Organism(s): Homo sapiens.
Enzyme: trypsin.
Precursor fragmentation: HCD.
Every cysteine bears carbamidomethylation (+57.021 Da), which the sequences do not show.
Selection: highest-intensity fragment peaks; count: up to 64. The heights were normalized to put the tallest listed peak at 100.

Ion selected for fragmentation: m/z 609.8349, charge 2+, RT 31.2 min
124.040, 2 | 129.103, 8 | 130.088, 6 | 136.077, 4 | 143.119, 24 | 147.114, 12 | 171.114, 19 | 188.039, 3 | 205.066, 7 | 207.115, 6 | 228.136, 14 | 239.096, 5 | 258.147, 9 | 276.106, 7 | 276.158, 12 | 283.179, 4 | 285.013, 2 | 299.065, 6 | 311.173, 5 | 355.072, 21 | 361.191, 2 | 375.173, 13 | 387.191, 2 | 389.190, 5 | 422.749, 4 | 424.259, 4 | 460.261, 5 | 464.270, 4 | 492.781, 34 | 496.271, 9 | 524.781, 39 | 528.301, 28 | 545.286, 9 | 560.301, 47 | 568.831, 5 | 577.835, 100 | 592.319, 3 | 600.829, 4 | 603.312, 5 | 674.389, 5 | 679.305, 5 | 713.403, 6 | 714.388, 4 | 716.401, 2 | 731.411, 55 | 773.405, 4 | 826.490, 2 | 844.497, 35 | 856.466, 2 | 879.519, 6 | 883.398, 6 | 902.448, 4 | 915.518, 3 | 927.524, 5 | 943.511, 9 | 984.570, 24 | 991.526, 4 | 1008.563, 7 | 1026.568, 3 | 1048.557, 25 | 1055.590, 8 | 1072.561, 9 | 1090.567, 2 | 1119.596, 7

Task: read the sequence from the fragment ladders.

The neutral mass is 1217.655 Da for the 2+ precursor at m/z 609.8349.

y ladder from the C-terminus, baseline water + proton = 19.018:
y1 147.114: +128.096 = K
y2 276.158: +129.044 = E
y 674.389: +398.231 = a gap (residues unknown)
y 731.411: +57.022 = G
y 844.497: +113.086 = L/I
y 991.526: +147.029 = M(+15.99)
y 1048.557: +57.031 = G
y 1119.596: +71.039 = A
Taking the last y ion from MH+ leaves 99.07 = V

b series | from N-terminus | start H+ (1.007):
b2 171.114: +170.107 = possibly A + V, or G + L/I
b3 228.136: +57.022 = G
b4 375.173: +147.037 = M(+15.99)
b 943.511: +568.338 = a gap (residues unknown)
b 1072.561: +129.050 = E
(MH+ - H2O) less the final b ion: 128.09 = K

These singly charged ions give only part of the sequence: VAGM(ox)LG[398.231 Da]EK. L is written for L/I.

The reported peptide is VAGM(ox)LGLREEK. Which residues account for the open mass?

398.231: LRE, 398.228 by calculation
The whole peptide comes to 1217.644 Da, against 1217.655 measured.

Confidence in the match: almost certain
Annotated peaks:
129.103	y1-18
130.088	y1-17
143.119	a2
147.114	y1
171.114	b2
205.066	int GM(ox)
228.136	b3
258.147	y2-18
276.106	int AGM(ox)
276.158	y2
311.173	b4-64
375.173	b4
387.191	y3-18
389.190	int AGM(ox)L
422.749	y7^2+
424.259	b5-64
464.270	y8-64^2+
492.781	y9-64^2+
496.271	y8^2+
524.781	y9^2+
528.301	y10-64^2+
560.301	y10^2+
577.835	prec-64^2+
600.829	prec-18^2+
674.389	y5
713.403	y6-18
714.388	y6-17
731.411	y6
826.490	y7-18
844.497	y7
915.518	a9
943.511	b9
991.526	y8
1008.563	b10-64
1048.557	y9
1055.590	y10-64
1072.561	b10
1119.596	y10